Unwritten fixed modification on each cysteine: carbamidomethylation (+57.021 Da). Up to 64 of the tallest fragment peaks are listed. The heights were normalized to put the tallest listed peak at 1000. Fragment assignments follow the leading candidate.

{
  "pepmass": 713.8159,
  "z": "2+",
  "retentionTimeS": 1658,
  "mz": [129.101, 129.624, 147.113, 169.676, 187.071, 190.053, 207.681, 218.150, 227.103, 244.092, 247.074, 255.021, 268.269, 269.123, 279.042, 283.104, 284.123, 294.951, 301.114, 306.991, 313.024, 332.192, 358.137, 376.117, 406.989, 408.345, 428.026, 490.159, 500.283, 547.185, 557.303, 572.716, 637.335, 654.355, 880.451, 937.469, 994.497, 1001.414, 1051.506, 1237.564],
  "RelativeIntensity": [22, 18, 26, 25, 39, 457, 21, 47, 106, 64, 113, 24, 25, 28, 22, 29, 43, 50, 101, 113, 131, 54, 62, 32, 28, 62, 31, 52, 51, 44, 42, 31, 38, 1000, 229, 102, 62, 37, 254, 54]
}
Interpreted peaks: y7 at 654.36, b1 at 190.05, y12 at 1051.51, y9 at 880.45, b2 at 247.07, int. PE at 227.10, y10 at 937.47, int. GEGG at 301.11, int. GEG at 244.09, y11 at 994.50, y14 at 1237.56, y3 at 332.19, b5 at 490.16, y5 at 500.28, y2 at 218.15, b6 at 547.19, int. GPE at 284.12, y6 at 557.30, int. GE at 187.07, y7-17 at 637.34, b3 at 376.12, int. GGGP at 269.12, y1 at 147.11, y1-18 at 129.10
Call: (+42.01)-M(+15.99)GEGGGPEPGPANAK
Confidence: firm, 99%
Formula: C58H91N17O23S | Intensity explained: 81% | Cleavages seen: 12 of 14 | Neutral mass: 1425.617 Da | Residues whose order the peaks leave open: P7-E8, P11-A12

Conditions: The sample was taken from Homo sapiens. These are HCD spectra.